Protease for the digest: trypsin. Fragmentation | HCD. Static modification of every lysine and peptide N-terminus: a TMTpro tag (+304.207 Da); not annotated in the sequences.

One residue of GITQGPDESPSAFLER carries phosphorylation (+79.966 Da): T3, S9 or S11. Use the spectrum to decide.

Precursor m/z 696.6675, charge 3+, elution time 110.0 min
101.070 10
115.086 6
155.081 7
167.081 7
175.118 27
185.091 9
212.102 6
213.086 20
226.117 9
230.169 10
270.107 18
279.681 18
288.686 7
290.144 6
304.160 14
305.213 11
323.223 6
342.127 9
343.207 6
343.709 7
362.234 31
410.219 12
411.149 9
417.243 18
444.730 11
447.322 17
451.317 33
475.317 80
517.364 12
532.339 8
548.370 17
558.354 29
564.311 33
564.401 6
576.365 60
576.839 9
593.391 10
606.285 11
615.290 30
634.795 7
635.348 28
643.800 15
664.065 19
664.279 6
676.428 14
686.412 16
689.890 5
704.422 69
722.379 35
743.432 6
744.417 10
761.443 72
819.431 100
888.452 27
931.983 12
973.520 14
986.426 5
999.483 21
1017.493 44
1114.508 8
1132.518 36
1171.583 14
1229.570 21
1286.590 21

Answer: S9 (GITQGPDES[+79.9663]PSAFLER). S9, not S11, is consistent with y7^2 at 410.219, y6 at 722.379 and y7 at 819.431. The site that agrees with b3 at 576.365, b4 at 704.422 and b5 at 761.443 is S9 and not T3.

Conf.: 99%
Fragment ions: imm. Q at 101.070, internal GP at 155.081, internal PS-18 at 167.081, y1 at 175.118, internal PS at 185.091, internal PD at 213.086, internal GPD at 270.107, y2 at 304.160, cleaved tag at 305.213, internal PDE at 342.127, b1 at 362.234, y7^2 at 410.219, y3 at 417.243, y8-98^2 at 444.730, a2 at 447.322, b2 at 475.317, a3 at 548.370, b3-18 at 558.354, y4 at 564.311, b3 at 576.365, y11-98^2 at 615.290, y5 at 635.348, y12-98^2 at 643.800, y11^2 at 664.279, a4 at 676.428, b4-18 at 686.412, b4 at 704.422, y6 at 722.379, b5-18 at 743.432, b5-17 at 744.417, b5 at 761.443, y7 at 819.431, y8-98 at 888.452, b7 at 973.520, y8 at 986.426, y9-98 at 1017.493, y10-98 at 1132.518, b9-98 at 1171.583, y11-98 at 1229.570, y12-98 at 1286.590